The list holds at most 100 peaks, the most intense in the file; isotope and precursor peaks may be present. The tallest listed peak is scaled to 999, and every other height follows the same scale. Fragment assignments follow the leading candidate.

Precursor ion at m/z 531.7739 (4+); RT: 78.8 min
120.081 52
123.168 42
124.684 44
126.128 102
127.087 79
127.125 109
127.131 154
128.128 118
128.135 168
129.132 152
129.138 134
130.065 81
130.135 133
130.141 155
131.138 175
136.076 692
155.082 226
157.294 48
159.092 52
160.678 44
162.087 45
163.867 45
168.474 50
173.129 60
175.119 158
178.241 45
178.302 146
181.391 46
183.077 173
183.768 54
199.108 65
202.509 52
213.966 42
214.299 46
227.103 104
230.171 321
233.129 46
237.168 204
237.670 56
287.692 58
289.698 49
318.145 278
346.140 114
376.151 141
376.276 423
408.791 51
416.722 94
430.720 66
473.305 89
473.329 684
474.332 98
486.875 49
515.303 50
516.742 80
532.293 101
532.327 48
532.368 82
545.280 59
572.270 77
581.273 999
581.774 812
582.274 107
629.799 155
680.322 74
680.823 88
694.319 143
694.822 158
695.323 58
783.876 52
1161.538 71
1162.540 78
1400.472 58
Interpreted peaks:
376.276	y(1) +K(tmt)
473.329	y(2) +P
237.168	y(2)++
287.692	y(3)++ +T
473.305	b(2) +(tmt)-SR
430.720	b(5)++ +EEE
1161.538	b(7) +WD
581.273	b(7)++
629.799	b(8)++ +P
694.319	b(9)++ +E
572.270	b(7)-H2O++
199.108	int(TP)
227.103	int(PE)
136.076	imm Y
159.092	imm W
230.171	cleaved tag
126.128	tag reporter
127.125	tag reporter
127.131	tag reporter
128.128	tag reporter
128.135	tag reporter
129.132	tag reporter
129.138	tag reporter
130.135	tag reporter
130.141	tag reporter
131.138	tag reporter
237.670	y(2)++ M+1
474.332	y(2) M+1
581.774	b(7)++ M+1
582.274	b(7)++ M+2
694.822	b(9)++ M+1
695.323	b(9)++ M+2
1162.540	b(7) M+1
Best match: (tmt)-SREEEWDPEYTPK(tmt) (prob. 0.99)
Monoisotopic mass: 2123.0577 Da
Error: +4.1 ppm
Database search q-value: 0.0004
Source protein: Thyroid hormone receptor-associated protein 3 (Thrap3, Q569Z6)
Residues: 860-872
Organism: Mus musculus
Residues whose order the peaks leave open: S1-R2, W6-D7

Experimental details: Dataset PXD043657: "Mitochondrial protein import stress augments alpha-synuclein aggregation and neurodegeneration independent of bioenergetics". Species: Mus musculus. Recorded for this sample: material: spinal cord, Triton X-100 insoluble fraction; extract: 0.5% Triton X-100 insoluble fraction. The protein sample was treated with trypsin for digestion. Spectra were acquired on Orbitrap Fusion Lumos.